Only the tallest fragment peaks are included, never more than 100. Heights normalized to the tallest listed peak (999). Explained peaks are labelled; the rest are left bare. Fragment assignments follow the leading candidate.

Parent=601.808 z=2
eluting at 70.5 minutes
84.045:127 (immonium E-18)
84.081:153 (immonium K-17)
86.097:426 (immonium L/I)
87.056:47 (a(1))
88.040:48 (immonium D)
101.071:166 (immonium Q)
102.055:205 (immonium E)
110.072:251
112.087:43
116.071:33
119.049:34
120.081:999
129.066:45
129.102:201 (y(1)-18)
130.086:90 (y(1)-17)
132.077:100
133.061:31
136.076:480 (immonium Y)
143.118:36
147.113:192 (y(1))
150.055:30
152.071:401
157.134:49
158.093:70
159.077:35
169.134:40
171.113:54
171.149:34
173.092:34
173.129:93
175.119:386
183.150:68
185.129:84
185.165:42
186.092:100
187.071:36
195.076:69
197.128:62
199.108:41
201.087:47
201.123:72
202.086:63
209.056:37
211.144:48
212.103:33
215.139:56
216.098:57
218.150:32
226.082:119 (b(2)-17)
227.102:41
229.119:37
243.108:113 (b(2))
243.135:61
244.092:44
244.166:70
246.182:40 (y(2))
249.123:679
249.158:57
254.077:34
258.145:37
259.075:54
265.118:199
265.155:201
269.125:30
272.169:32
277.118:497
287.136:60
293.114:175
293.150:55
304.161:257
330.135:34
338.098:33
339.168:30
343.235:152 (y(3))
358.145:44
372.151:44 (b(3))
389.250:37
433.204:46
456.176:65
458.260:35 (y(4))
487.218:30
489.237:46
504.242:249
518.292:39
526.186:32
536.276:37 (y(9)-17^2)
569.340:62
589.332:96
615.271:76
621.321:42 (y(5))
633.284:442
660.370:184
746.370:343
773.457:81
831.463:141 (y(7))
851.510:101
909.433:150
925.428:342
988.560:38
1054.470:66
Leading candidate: NQEPIYDPVK
Estimated confidence: 0.99
Modifications: none
Elemental formula: C54H83N13O18
Bond coverage: 7 of 9
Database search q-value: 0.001
Source protein: Putative ATP-dependent RNA helicase rha-2 (rha-2, P34305)
Location: 999-1008
Stretches of unproven order: N1-Q2, P4-I5

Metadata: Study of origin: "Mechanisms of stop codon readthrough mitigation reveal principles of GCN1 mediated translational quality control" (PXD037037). Organisms in this study: Caenorhabditis elegans and Homo sapiens. Protease for the digest: trypsin. Fragmentation by HCD; spectra measured on Q Exactive HF.